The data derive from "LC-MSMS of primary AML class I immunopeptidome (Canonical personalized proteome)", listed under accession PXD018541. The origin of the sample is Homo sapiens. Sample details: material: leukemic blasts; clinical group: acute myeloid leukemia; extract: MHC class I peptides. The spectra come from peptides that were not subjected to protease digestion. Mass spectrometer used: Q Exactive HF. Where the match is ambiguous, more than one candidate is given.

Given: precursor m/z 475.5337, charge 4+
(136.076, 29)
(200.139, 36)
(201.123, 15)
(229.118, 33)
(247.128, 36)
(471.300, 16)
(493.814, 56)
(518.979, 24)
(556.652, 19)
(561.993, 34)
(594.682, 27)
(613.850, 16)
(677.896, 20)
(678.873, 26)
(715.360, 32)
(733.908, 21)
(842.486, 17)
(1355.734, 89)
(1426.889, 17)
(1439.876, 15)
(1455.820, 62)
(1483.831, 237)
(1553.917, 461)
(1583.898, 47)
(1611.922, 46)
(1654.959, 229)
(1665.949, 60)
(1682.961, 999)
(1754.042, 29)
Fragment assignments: b2 at 200.14, b14 at 1439.88, b15 at 1553.92, b16 at 1682.96, b17^3 at 594.68, b16-17 at 1665.95, a16 at 1654.96, internal EV-28 at 201.12, internal EV at 229.12
ID: AKKGGEKKKGRSAINEVV, 0.90
Modified residues: none | Share of listed intensity explained: 68% | Backbone bonds with an ion: 5 of 17 | Source protein: Large ribosomal subunit protein eL31 (RPL31, P62899) | Taxon: Homo sapiens | Precursor neutral mass: 1898.106 Da | Order taken from the database: A1-K2, K3-I14